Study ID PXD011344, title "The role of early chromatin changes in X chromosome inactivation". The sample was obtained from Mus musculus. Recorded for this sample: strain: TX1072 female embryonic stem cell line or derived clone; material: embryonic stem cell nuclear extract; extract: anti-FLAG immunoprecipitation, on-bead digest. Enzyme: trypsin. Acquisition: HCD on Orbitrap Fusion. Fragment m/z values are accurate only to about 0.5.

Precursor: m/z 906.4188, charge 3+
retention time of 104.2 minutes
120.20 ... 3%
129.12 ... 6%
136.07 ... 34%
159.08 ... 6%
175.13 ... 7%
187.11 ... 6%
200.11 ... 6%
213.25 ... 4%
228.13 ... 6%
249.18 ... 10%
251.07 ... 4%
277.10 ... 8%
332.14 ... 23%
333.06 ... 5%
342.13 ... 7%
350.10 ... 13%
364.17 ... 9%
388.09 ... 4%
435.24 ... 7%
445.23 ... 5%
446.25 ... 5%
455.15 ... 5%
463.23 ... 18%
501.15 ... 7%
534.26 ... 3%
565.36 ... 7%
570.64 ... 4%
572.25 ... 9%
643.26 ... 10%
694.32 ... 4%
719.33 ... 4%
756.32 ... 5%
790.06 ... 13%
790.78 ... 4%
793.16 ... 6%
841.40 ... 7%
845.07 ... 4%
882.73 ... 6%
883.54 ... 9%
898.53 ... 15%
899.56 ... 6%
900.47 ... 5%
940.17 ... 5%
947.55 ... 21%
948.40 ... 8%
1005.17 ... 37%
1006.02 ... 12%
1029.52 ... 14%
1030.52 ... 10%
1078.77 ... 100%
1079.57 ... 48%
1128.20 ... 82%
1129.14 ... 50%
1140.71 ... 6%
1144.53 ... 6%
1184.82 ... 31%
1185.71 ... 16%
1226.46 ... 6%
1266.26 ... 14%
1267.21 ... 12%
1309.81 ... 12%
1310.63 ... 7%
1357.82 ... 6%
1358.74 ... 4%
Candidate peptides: {"VSYLVFDEADRMFDMGFEYQVR": "very strong, 99%"}
Mods: none
Molecular formula: C123H177N29O37S2
Monoisotopic mass: 2716.2302 Da
Precursor error: +1.6 ppm
Source protein: ATP-dependent RNA helicase DDX42 (Ddx42, Q810A7)
Position in protein: 401-422
Measured neutral mass: 2716.235 Da
Residues whose order the peaks leave open: E8-D10, R11-F13, Y19-V21
Fragment assignments: y1 +R at 175.13, y4 +YQV at 565.36, y5 +E at 694.32, y6 +F at 841.40, y7 +G at 898.53, y8 +M at 1029.52, y9 +D at 1144.53, y12²⁺ +RMF at 790.06, y15²⁺ +EAD at 947.55, y16²⁺ +D at 1005.17, y17²⁺ +F at 1078.77, y18²⁺ +V at 1128.20, y19²⁺ +L at 1184.82, y20²⁺ +Y at 1266.26, y21²⁺ +S at 1309.81, b2 +VS at 187.11, b3 +Y at 350.10, b4 +L at 463.23, b14²⁺ at 845.07, b3-H2O at 332.14, b4-H2O at 445.23, a2 at 159.08, a4 at 435.24, imm(F) at 120.20, imm(Y) at 136.07, y7 iso1 at 899.56, y8 iso1 at 1030.52